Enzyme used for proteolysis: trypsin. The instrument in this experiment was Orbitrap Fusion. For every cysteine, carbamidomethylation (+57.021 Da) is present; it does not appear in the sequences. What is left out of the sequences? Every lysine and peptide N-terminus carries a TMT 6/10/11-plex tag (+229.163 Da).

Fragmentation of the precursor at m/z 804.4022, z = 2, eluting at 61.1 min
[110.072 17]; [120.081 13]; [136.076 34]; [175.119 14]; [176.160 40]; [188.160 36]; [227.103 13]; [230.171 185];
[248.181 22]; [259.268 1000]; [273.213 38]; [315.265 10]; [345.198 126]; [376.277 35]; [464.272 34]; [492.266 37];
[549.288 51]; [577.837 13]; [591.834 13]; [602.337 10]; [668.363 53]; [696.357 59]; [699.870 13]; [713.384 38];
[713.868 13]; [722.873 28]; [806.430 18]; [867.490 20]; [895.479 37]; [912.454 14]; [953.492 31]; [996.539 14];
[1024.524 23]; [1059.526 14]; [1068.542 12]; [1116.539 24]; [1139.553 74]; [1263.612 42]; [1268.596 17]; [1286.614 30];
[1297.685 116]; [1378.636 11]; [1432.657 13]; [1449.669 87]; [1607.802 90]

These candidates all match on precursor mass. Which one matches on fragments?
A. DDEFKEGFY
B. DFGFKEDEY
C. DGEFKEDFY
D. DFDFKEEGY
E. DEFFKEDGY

Option B: DFGFKEDEY. The b and y ions that match come to 3 for A, 11 for B, 3 for C, 5 for D and 3 for E.

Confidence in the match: 99%
Fragment ions:
230.171	intact tag
345.198	b(1)
1297.685	b(7)
1607.802	p
696.357	b(4)
668.363	a(4)
549.288	b(3)
1263.612	y(8)
492.266	b(2)
136.076	imm Y
464.272	a(2)
1116.539	y(7)
912.454	y(5)
1059.526	y(6)
591.834	b(6)++
120.081	imm F
713.868	b(8)++
602.337	int. KED